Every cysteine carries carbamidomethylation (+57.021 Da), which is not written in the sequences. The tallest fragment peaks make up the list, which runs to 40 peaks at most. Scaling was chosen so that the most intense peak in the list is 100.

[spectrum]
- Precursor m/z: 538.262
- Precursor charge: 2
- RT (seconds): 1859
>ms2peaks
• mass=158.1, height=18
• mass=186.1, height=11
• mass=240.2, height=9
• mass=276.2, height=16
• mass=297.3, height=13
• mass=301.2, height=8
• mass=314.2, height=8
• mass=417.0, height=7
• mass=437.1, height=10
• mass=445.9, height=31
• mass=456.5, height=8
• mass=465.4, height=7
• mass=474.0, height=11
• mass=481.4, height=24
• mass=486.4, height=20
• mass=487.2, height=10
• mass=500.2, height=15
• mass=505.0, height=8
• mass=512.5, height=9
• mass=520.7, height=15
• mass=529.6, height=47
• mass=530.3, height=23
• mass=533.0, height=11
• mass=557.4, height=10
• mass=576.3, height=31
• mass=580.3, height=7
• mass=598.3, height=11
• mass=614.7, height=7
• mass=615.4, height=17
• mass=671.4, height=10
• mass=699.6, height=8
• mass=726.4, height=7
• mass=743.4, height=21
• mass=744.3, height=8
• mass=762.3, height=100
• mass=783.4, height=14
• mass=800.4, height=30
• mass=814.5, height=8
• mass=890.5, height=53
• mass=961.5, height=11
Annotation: a(2) = 158.1; b(2) = 186.1; y(2) = 276.2; b(3)-NH3 = 297.3; b(3) = 314.2; y(7)++ = 445.9; y(8)++ = 481.4; b(4) = 500.2; precursor-H2O++ = 529.6; b(5) = 557.4; y(5) = 576.3; b(6) = 671.4; y(6) = 762.3; b(7)-NH3 = 783.4; b(7) = 800.4; y(7) = 890.5; y(8) = 961.5
Interpretation: NAKWGNEKE
Match confidence: 0.99
Molecular formula: C46H70N14O16 | Calculated mass: 1074.5094 Da | Intensity explained: 64% | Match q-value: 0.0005 | Precursor neutral mass: 1074.509 Da | Order not fixed by the main ion series: K8-E9

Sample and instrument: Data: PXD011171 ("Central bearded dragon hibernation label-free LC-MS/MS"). Sample: Pogona vitticeps. Tissue homogenized in RIPA buffer with protease inhibitors, trypsin digestion, nanoLC C18 60 min gradient, Orbitrap Fusion Lumos positive DDA, HCD with ion-trap MS2, label-free quantification, Mascot search. Digestion enzyme: trypsin. The peptides were measured on Orbitrap Fusion Lumos. The fragment scans are low resolution (about ±0.5 m/z).